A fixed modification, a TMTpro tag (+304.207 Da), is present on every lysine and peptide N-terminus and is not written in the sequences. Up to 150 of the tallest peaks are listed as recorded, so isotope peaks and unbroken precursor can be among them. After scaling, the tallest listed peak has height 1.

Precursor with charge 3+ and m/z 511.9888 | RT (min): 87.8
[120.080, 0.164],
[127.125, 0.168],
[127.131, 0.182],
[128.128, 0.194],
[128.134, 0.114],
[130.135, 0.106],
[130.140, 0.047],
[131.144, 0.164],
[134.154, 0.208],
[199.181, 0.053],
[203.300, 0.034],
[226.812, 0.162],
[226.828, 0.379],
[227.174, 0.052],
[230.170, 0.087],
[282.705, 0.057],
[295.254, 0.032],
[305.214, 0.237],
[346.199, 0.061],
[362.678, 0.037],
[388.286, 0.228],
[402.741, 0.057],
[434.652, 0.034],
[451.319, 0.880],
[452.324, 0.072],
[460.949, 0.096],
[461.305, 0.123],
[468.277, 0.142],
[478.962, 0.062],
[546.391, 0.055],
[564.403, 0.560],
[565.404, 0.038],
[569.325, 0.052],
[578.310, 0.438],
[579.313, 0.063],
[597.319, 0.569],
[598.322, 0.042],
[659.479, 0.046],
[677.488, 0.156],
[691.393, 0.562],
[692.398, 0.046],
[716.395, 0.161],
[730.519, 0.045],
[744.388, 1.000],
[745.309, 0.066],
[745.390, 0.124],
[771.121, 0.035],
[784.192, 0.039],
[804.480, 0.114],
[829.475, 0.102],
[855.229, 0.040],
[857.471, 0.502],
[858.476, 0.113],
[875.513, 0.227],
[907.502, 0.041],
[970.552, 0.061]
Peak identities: 451.319 (y1 +K) | 564.403 (y2 +L) | 282.705 (y2^2) | 677.488 (y3 +L) | 468.277 (b1 +Y) | 597.319 (b2 +E) | 744.388 (b3 +F) | 857.471 (b4 +L) | 970.552 (b5 +L) | 546.391 (y2-H2O) | 659.479 (y3-H2O) | 569.325 (a2) | 716.395 (a3) | 829.475 (a4) | 199.181 (internal LL-CO) | 227.174 (internal LL) | 120.080 (Imm-F) | 305.214 (tag ion) | 127.125 (reporter ion) | 127.131 (reporter ion) | 128.128 (reporter ion) | 128.134 (reporter ion) | 130.135 (reporter ion) | 130.140 (reporter ion) | 131.144 (reporter ion) | 134.154 (reporter ion) | 452.324 (y1 13C) | 565.404 (y2 13C) | 598.322 (b2 13C) | 745.390 (b3 13C) | 858.476 (b4 13C)
Best candidate: YEFLLLK
Confidence: 0.99
Formula: C63[13C]14H122N10[15N]4O17
Precursor error: -1.2 ppm
Intensity explained: 67%
Bond coverage: 6 of 6
Order taken from the database: none

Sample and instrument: The protease here was trypsin. Data were collected on Orbitrap Fusion Lumos.